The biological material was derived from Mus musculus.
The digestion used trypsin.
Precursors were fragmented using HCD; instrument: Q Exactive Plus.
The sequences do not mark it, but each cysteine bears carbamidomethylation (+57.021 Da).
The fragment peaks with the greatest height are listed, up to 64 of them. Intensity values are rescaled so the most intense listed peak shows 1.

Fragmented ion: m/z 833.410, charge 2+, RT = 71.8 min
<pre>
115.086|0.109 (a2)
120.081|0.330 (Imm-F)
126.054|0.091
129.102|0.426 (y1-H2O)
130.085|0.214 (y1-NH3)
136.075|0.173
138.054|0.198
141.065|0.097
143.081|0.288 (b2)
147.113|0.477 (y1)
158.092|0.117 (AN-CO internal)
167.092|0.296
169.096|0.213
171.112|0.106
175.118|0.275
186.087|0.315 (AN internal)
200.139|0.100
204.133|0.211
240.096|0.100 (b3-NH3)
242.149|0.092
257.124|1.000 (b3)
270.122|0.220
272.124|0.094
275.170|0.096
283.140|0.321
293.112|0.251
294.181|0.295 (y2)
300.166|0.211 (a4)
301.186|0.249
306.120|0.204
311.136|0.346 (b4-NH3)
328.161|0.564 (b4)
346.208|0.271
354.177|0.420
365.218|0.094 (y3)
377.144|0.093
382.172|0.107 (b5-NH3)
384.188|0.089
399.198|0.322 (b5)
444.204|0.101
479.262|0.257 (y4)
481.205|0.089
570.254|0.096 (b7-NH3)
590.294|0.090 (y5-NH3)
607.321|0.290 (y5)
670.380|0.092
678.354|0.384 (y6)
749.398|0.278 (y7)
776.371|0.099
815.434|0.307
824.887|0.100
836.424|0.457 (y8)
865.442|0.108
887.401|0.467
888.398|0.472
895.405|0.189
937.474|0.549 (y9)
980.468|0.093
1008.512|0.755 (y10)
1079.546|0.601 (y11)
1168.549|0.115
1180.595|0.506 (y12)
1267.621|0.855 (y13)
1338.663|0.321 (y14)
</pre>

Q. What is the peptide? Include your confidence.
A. AANAASTAATSAAQNAFK (99%)

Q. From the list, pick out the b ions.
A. b2, b3, b4 and b5.

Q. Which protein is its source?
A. Secretory carrier-associated membrane protein 1 (Scamp1, Q8K021), residues 317 to 334.

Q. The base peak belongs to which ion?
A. Identity of m/z 257.124: b3 - the first 3 residues (AAN), charge 1+.

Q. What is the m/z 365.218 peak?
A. The peak at m/z 365.218 is assigned to y3, which represents the last 3 residues (AFK), charge 1+.